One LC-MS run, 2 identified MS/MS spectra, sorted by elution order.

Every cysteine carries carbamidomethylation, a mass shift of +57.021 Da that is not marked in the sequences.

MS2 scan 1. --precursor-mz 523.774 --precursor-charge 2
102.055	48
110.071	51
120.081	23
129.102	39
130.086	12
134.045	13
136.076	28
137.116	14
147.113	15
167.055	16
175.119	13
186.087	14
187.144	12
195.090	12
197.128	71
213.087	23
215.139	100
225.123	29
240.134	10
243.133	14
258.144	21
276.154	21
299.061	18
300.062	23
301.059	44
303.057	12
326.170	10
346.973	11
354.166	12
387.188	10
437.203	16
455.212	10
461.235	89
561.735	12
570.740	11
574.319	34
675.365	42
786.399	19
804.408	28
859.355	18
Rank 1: Q(deam)LETLGQEK 99%
Peak assignments:
| m/z | ion |
|---|---|
| 102.055 | a1 |
| 129.102 | y1-18 |
| 130.086 | y1-17 |
| 147.113 | y1 |
| 186.087 | internal GQ |
| 215.139 | a2 |
| 225.123 | b2-18 |
| 243.133 | b2 |
| 258.144 | y2-18 |
| 276.154 | y2 |
| 354.166 | b3-18 |
| 387.188 | y3-17 |
| 455.212 | b4-18 |
| 461.235 | y4 |
| 574.319 | y5 |
| 675.365 | y6 |
| 786.399 | y7-18 |
| 804.408 | y7 |

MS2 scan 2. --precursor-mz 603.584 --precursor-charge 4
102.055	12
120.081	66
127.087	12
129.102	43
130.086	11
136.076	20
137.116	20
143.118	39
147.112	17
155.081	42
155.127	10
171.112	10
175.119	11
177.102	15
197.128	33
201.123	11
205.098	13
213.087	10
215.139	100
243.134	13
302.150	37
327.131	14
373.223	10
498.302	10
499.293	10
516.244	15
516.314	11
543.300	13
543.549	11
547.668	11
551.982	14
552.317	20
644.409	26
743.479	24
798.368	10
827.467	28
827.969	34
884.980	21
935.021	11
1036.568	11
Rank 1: ELPGFVN(deam)YRTFETIVKQQIK 90%
Peak assignments:
| m/z | ion |
|---|---|
| 102.055 | a1 |
| 120.081 | imm. F |
| 127.087 | internal PG-28 |
| 129.102 | y1-18 |
| 130.086 | y1-17 |
| 136.076 | imm. Y |
| 147.112 | y1 |
| 155.081 | internal PG |
| 177.102 | internal GF-28 |
| 205.098 | internal GF |
| 215.139 | a2 |
| 243.134 | b2 |
| 302.150 | internal PGF |
| 498.302 | y4-18 |
| 516.244 | internal PGFVN(deam) |
| 516.314 | y4 |
| 551.982 | y13(3+) |
| 552.317 | y13(3+) iso1 |
| 644.409 | y5 |
| 743.479 | y6 |
| 827.467 | y13(2+) |
| 827.969 | y13(2+) iso1 |
| 884.980 | y14(2+) |
| 1036.568 | y17(2+) |

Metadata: The sample was taken from Homo sapiens. FFPE punches deparaffinized, lysed in SDS/DTT, mixed with heavy super-SILAC lysate of five breast cell lines, FASP trypsin digestion, peptide fractionation into about six fractions, LC-MS/MS on Q Exactive. The sample: material: breast tumour tissue (FFPE) spiked with super-SILAC mix. Digest: trypsin. Dissociation method: HCD.